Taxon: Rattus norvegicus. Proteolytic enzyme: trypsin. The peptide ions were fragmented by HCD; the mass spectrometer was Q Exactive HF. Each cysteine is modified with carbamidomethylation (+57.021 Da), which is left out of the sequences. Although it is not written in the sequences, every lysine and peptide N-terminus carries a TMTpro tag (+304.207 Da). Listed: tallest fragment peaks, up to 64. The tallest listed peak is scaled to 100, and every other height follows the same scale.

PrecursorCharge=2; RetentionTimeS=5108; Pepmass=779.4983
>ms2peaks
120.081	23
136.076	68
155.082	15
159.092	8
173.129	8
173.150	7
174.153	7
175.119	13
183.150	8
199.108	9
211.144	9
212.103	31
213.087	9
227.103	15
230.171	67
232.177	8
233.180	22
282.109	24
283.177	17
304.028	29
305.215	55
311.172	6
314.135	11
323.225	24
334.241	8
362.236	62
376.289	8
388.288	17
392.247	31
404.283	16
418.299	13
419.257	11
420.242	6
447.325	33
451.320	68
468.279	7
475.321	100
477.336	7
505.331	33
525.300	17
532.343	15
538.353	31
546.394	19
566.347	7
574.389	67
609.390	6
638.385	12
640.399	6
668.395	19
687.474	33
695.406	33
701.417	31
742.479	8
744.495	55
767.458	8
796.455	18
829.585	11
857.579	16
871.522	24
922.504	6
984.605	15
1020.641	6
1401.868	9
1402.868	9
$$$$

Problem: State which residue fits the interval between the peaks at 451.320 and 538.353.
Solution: Delta = 87.033; match: serine (S) (residue mass 87.032).

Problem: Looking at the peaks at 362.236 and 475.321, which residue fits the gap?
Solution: A gap of 113.085 fits leucine or isoleucine (L/I), residue mass 113.084.

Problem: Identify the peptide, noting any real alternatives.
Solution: GLVLGIYSK
Match confidence: very strong, 99%
Other possibilities: none

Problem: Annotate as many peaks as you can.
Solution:
475.321  b2
451.320  y1
136.076  imm Y
574.389  b3
362.236  b1
744.495  b5
305.215  intact tag
687.474  b4
447.325  a2
538.353  y2
701.417  y3
871.522  y5
546.394  a3
857.579  b6
984.605  y6
829.585  a6
334.241  a1
1020.641  b7